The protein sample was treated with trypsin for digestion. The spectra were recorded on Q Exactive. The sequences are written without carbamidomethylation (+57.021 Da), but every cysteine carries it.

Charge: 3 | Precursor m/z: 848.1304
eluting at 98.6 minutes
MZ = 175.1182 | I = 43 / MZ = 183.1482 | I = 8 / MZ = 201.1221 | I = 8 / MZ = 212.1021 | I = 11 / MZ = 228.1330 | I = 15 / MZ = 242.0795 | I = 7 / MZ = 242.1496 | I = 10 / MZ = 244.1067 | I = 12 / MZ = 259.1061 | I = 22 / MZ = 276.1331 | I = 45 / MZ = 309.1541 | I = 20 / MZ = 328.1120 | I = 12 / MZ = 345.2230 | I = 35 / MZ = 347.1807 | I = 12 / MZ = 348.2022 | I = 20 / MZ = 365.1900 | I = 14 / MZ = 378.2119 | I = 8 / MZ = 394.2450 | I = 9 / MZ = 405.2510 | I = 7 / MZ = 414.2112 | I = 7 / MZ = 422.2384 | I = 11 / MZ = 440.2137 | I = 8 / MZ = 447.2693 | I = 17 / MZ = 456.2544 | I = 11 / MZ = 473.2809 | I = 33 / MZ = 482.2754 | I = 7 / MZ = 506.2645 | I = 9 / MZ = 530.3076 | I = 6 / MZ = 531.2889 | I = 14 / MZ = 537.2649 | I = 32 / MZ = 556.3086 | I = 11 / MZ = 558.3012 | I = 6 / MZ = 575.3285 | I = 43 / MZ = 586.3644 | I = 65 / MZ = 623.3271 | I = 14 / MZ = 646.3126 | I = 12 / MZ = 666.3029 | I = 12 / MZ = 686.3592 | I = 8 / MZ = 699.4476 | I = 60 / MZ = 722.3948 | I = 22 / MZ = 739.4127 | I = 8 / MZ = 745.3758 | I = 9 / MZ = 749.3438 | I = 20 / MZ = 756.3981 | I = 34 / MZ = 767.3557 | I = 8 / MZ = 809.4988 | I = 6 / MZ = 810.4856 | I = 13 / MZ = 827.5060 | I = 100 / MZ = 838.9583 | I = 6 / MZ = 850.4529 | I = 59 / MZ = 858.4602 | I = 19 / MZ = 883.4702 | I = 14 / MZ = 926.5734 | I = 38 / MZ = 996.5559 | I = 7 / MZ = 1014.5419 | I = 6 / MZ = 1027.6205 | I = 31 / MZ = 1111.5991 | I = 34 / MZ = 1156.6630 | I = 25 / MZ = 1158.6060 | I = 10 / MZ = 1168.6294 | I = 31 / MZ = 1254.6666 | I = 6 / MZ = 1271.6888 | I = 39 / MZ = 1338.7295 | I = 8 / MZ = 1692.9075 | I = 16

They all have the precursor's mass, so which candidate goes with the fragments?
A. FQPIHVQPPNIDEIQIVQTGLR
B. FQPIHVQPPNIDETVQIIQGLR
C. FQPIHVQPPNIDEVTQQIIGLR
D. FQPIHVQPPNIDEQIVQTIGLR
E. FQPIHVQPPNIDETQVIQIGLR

FQPIHVQPPNIDETVQIIQGLR, choice B.

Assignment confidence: confident
Peak assignments:
- y1, 175.1182
- int(TV), 201.1221
- int(PN), 212.1021
- int(VQ), 228.1330
- int(QI), 242.1496
- b2-NH3, 259.1061
- b2, 276.1331
- int(PPN), 309.1541
- y3, 345.2230
- int(PIH), 348.2022
- int(HVQ), 365.1900
- int(VQPP), 422.2384
- int(PNID), 440.2137
- int(PIHV), 447.2693
- y4-NH3, 456.2544
- y4, 473.2809
- int(PPNID), 537.2649
- int(PIHVQ), 575.3285
- y5, 586.3644
- b5, 623.3271
- int(PPNIDE), 666.3029
- y6, 699.4476
- b6, 722.3948
- y7-NH3, 810.4856
- y7, 827.5060
- b7, 850.4529
- y8, 926.5734
- y9, 1027.6205
- y10, 1156.6630
- b10, 1158.6060
- b11-NH3, 1254.6666
- b11, 1271.6888
- y15, 1692.9075